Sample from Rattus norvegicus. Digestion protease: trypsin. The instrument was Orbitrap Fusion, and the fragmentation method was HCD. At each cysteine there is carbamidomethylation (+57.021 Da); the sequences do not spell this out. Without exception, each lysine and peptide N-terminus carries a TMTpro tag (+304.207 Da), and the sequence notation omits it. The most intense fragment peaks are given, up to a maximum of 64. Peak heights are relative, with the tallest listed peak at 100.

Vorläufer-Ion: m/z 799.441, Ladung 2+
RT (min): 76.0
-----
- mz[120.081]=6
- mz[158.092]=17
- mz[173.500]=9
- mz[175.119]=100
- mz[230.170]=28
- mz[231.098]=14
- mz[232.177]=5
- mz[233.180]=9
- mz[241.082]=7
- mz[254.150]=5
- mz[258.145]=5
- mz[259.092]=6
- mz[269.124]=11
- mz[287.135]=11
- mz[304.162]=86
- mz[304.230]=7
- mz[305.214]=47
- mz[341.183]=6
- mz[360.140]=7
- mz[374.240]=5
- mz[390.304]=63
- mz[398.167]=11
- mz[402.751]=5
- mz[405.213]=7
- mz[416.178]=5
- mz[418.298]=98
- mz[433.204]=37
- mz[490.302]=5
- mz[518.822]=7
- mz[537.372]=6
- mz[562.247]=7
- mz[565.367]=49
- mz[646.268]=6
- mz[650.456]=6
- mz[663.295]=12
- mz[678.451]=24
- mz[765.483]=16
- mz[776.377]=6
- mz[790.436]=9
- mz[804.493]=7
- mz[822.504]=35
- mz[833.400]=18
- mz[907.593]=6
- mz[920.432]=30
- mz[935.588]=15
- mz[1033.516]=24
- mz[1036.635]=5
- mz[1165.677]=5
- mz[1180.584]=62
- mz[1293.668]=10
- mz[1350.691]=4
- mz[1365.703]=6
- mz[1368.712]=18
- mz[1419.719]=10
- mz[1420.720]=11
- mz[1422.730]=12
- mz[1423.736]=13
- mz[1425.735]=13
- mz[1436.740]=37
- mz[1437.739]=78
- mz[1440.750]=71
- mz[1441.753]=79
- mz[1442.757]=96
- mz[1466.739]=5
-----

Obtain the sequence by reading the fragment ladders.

The precursor m/z of 799.441 at charge 2+ translates to a neutral mass of 1596.867 Da.

The y ions, taken from the C-terminus, build up from water plus a proton (19.018):
y1 175.119: +156.101 = R
y2 304.162: +129.043 = E
y3 433.204: +129.042 = E
y4 562.247: +129.043 = E
y5 663.295: +101.048 = T
y6 776.377: +113.082 = L/I
y7 833.400: +57.023 = G
y8 920.432: +87.032 = S
y9 1033.516: +113.084 = L/I
y10 1180.584: +147.068 = F
Beyond the last y ion, up to the whole peptide (MH+): 417.29 = L/I with the terminal +304.21

For the b series, read from the N-terminus and start from a proton (1.007):
b1 418.298: +417.291 = L/I with the terminal +304.21
b2 565.367: +147.069 = F
b3 678.451: +113.084 = L/I
b4 765.483: +87.032 = S
b5 822.504: +57.021 = G
b6 935.588: +113.084 = L/I
b7 1036.635: +101.047 = T
b8 1165.677: +129.042 = E
From the last b ion to the whole peptide (MH+, less water): 414.19 = residues left unassigned

Peptide: IFLSGITEEER | calculated mass: 1596.868 Da. The ladders do not distinguish L from I.

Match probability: 99%
Ion assignments: {"120.081": "imm F", "158.092": "y1-NH3", "175.119": "y1", "231.098": "int(TE)", "241.082": "int(EE-H2O)", "258.145": "int(LSG)", "259.092": "int(EE)", "287.135": "y2-NH3", "304.162": "y2", "305.214": "intact tag", "360.140": "int(TEE)", "390.304": "a1", "405.213": "int(FLSG)", "416.178": "y3-NH3", "418.298": "b1", "433.204": "y3", "537.372": "a2", "562.247": "y4", "565.367": "b2", "646.268": "y5-NH3", "650.456": "a3", "663.295": "y5", "678.451": "b3", "765.483": "b4", "776.377": "y6", "790.436": "parent-H2O++", "804.493": "b5-H2O", "822.504": "b5", "833.400": "y7", "907.593": "a6", "920.432": "y8", "935.588": "b6", "1033.516": "y9", "1036.635": "b7", "1165.677": "b8", "1180.584": "y10"}